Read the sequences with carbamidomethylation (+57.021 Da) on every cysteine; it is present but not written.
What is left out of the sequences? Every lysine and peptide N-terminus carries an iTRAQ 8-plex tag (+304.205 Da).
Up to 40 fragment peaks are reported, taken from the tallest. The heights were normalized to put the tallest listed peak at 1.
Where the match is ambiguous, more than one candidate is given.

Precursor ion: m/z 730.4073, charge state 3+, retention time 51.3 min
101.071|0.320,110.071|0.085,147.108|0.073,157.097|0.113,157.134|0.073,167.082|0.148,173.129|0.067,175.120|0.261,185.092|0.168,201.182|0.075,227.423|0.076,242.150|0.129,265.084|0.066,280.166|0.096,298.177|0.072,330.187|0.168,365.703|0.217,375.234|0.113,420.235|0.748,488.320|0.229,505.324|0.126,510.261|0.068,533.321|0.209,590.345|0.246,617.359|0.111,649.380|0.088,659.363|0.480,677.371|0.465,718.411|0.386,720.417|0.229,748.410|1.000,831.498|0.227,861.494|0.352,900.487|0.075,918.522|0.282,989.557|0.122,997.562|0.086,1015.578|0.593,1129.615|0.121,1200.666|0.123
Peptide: DIGSALQANPSLTELSLR
Confidence: 99%
Chemical formula: C87[13C]7H161N26[15N]O32 | Precursor error: -0.2 ppm | Explained intensity: 88% | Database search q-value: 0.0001 | Measured neutral mass: 2188.200 Da | Stretches of unproven order: S16-L17
Matched peaks: 175.120 [y(1)], 375.234 [y(3)], 488.320 [y(4)], 617.359 [y(5)], 718.411 [y(6)], 831.498 [y(7)], 918.522 [y(8)], 1015.578 [y(9)], 1129.615 [y(10)], 1200.666 [y(11)], 420.235 [b(1)], 533.321 [b(2)], 590.345 [b(3)], 677.371 [b(4)], 748.410 [b(5)], 861.494 [b(6)], 989.557 [b(7)], 997.562 [y(9)-H2O], 659.363 [b(4)-H2O], 505.324 [a(2)], 649.380 [a(4)], 720.417 [a(5)], 157.097 [internal-PS-CO], 167.082 [internal-PS-H2O], 185.092 [internal-PS], 242.150 [internal-LQ], 280.166 [internal-PSL-H2O], 298.177 [internal-PSL], 101.071 [immonium Q]

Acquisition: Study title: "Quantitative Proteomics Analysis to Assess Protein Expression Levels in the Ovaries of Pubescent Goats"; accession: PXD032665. Sample source (organism): Capra hircus. Proteolysis: trypsin. Instrument | Q Exactive HF.